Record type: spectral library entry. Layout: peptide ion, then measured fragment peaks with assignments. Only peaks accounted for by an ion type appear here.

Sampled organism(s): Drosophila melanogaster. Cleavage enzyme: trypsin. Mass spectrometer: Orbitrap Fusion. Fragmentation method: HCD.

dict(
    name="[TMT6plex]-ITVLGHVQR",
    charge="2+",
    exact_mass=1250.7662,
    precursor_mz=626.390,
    peakList={158.093: (5, "y1-NH3+"), 167.093: (5, "int. GH-CO"), 175.119: (44, "y1+"), 195.088: (6, "int. GH"), 228.134: (6, "int. VQ"), 230.170: (100, "whole tag"), 237.135: (5, "int. HV"), 286.151: (15, "y2-NH3+"), 294.156: (7, "int. GHV"), 303.178: (11, "y2+"), 308.172: (6, "int. LGH"), 315.259: (39, "a1+"), 343.254: (39, "b1+"), 385.220: (6, "y3-NH3+"), 402.246: (7, "y3+"), 407.240: (7, "int. VLGH"), 422.215: (4, "int. GHVQ"), 425.771: (38, "b6++"), 426.291: (4, "b2-H2O+"), 444.302: (31, "b2+"), 475.305: (8, "b7++"), 515.376: (9, "a3+"), 522.279: (8, "y4-NH3+"), 525.361: (5, "b3-H2O+"), 539.306: (7, "y4+"), 539.335: (8, "b8++"), 543.371: (31, "b3+"), 579.300: (8, "y5-NH3+"), 596.327: (22, "y5+"), 617.386: (8, "prec-H2O++"), 617.878: (17, "prec-NH3++"), 656.455: (28, "b4+"), 692.385: (5, "y6-NH3+"), 709.411: (24, "y6+"), 713.477: (85, "b5+"), 808.480: (19, "y7+"), 822.541: (17, "a6+"), 850.536: (28, "b6+"), 892.501: (6, "y8-NH3+"), 909.528: (73, "y8+"), 949.604: (9, "b7+")}
)
Est. probability: 0.99

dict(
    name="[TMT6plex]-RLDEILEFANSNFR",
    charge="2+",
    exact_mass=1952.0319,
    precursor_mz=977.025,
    peakList={120.081: (32, "immonium F"), 158.092: (18, "y1-NH3+"), 175.119: (74, "y1+"), 202.082: (11, "int. NS"), 230.170: (99, "whole tag"), 305.160: (20, "y2-NH3+"), 322.187: (19, "y2+"), 386.271: (46, "b1+"), 419.203: (15, "y3-NH3+"), 523.262: (11, "y4+"), 549.820: (31, "b7++"), 597.355: (46, "b3-NH3+"), 614.381: (100, "b3+"), 620.277: (12, "y5-NH3+"), 623.356: (11, "b8++"), 623.856: (12, "b8++ iso1"), 637.304: (10, "y5+"), 658.873: (15, "b9++"), 708.342: (15, "y6+"), 715.895: (13, "b10++"), 726.398: (31, "b4-NH3+"), 743.424: (26, "b4+"), 839.482: (29, "b5-NH3+"), 855.409: (42, "y7+"), 952.567: (12, "b6-NH3+"), 968.512: (64, "prec-NH3++"), 969.591: (13, "b6+"), 1070.640: (11, "a7+"), 1081.608: (21, "b7-NH3+"), 1097.537: (17, "y9+"), 1098.635: (36, "b7+"), 1210.620: (17, "y10+"), 1211.622: (25, "y10+ iso1"), 1339.662: (47, "y11+"), 1340.664: (62, "y11+ iso1"), 1567.771: (13, "y13+")}
)
Est. probability: 0.99

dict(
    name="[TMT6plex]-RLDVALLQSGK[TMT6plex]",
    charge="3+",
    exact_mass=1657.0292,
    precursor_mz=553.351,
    peakList={217.152: (3, "y2++"), 229.118: (3, "int. LD"), 230.170: (25, "whole tag"), 242.150: (4, "int. LQ"), 307.695: (67, "b3++"), 315.692: (11, "y4-H2O++"), 357.229: (14, "b4++"), 376.275: (20, "y1+"), 386.271: (3, "b1+"), 392.747: (54, "b5++"), 433.297: (48, "y2+"), 449.289: (56, "b6++"), 502.318: (3, "y3-H2O+"), 505.831: (25, "b7++"), 520.329: (100, "y3+"), 547.675: (10, "prec-NH3+++"), 569.861: (15, "b8++"), 597.356: (9, "b3-NH3+"), 614.382: (19, "b3+"), 630.378: (9, "y4-H2O+"), 631.360: (34, "y4-NH3+"), 648.388: (57, "y4+"), 696.424: (9, "b4-NH3+"), 713.451: (12, "b4+"), 756.493: (9, "a5+"), 761.472: (23, "y5+"), 767.461: (17, "b5-NH3+"), 784.488: (40, "b5+"), 869.577: (27, "a6+"), 874.556: (4, "y6+"), 880.545: (10, "b6-NH3+"), 897.572: (44, "b6+"), 982.661: (12, "a7+"), 1010.656: (16, "b7+"), 1044.662: (4, "y8+")}
)
Est. probability: 0.99

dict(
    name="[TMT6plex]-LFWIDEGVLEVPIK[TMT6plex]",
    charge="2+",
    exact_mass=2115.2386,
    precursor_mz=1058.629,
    peakList={120.081: (2, "immonium F"), 230.170: (73, "whole tag"), 302.098: (4, "int. DEG"), 315.258: (21, "a1+"), 343.253: (44, "b1+"), 376.275: (45, "y1+"), 401.166: (3, "int. DEGV"), 462.326: (10, "a2+"), 490.322: (61, "b2+"), 586.411: (100, "y3+"), 648.406: (9, "a3+"), 676.401: (32, "b3+"), 685.480: (12, "y4+"), 789.485: (15, "b4+"), 814.519: (4, "y5+"), 904.513: (18, "b5+"), 905.516: (20, "b5+ iso1"), 927.608: (4, "y6+"), 1033.552: (9, "b6+"), 1083.694: (4, "y8+"), 1084.700: (4, "y8+ iso1"), 1090.573: (21, "b7+"), 1189.642: (13, "b8+"), 1190.647: (15, "b8+ iso1"), 1302.725: (5, "b9+"), 1431.770: (9, "b10+"), 1432.772: (12, "b10+ iso1")}
)
Est. probability: 0.99